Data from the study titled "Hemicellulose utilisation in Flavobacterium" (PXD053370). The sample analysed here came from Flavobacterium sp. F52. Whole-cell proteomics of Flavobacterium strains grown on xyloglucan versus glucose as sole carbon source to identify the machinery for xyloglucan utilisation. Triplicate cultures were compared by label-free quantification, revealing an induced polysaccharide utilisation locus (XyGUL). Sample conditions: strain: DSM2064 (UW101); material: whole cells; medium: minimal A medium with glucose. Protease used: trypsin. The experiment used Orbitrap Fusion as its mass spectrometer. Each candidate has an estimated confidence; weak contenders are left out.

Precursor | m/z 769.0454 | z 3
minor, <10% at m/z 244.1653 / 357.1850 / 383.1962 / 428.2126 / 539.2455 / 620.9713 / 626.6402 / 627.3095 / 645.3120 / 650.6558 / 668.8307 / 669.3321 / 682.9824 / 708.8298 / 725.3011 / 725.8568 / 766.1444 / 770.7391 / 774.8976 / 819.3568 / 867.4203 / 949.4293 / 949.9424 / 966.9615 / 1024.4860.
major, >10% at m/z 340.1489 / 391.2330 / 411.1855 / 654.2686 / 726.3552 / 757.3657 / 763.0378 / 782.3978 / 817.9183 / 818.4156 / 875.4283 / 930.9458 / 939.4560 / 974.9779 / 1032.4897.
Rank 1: QLDAQDALNHYQEQFIFPK
Chance of being right: 0.99
Modified residues: none
Chemical formula: C105H153N27O32
Calculated monoisotopic mass: 2304.1175 Da
Precursor error: -1.4 ppm
Share of listed intensity explained: 83%
Cleavages seen: 11 of 18
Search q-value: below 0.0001
Neutral mass: 2304.114 Da
Fragment annotation:
  244.17 y2
  340.15 b3-NH3
  391.23 y3
  411.19 b4-NH3
  428.21 b4
  539.25 b5-NH3
  654.27 b6-NH3
  668.83 y10^2+
  669.33 y10^2+ 13C
  725.30 b7-NH3
  725.86 y11^2+
  726.36 y18^3+
  763.04 prec-H2O^3+
  782.40 y12^2+
  817.92 y13^2+
  818.42 y13^2+ 13C
  819.36 b14-NH3^2+
  875.43 y14^2+
  930.95 y15-NH3^2+
  939.46 y15^2+
  949.43 b16-NH3^2+
  974.98 y16^2+
  1032.49 y17^2+